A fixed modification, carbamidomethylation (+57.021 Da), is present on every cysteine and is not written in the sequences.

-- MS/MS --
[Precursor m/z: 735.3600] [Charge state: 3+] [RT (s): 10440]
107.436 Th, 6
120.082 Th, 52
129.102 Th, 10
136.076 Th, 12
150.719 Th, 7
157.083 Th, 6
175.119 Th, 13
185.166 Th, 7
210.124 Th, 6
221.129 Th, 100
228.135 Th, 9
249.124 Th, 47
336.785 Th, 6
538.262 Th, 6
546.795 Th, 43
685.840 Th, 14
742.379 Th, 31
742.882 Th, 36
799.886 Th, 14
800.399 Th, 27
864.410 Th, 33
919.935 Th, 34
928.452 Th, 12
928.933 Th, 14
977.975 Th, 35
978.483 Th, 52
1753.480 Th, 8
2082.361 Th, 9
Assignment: TFVQEDIYDEFVERSVAR isolated at M+1
Probability: 90%
Competing matches: n/a
PTMs: none | Chemical formula: C98H147N25O33 | Protein: Aldehyde dehydrogenase, mitochondrial (ALDH2, P05091) | Position in protein: 325-342 | Neutral mass: 2203.058 Da (M+1 peak)
Assigned peaks: {"y1 +R": 175.119, "y9++": 546.795, "y11++ +YD": 685.840, "y12++ +I": 742.379, "y13++ +D": 799.886, "y14++ +E": 864.410, "y15++ +Q": 928.452, "y16++ +V": 977.975, "b2 +TF": 249.124, "y15-NH3++": 919.935, "a2": 221.129, "int. VQ": 228.135, "imm F": 120.082, "imm Y": 136.076, "y12++ isotope": 742.882, "y16++ isotope": 978.483}

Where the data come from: The origin of the sample is Homo sapiens. The study maps proteome changes in primary human peripheral blood mononuclear cells after inflammatory stimulation and after additional treatment with the anti-inflammatory drug dexamethasone. This dataset holds only the cytoplasmic protein fractions of stimulated, dexamethasone-treated cells from three donors, each measured in several runs. Recorded for this sample: material: peripheral blood mononuclear cells; treatment: inflammatory stimulation plus dexamethasone; extract: cytoplasmic proteins. Digestion: trypsin. Ions fragmented via HCD.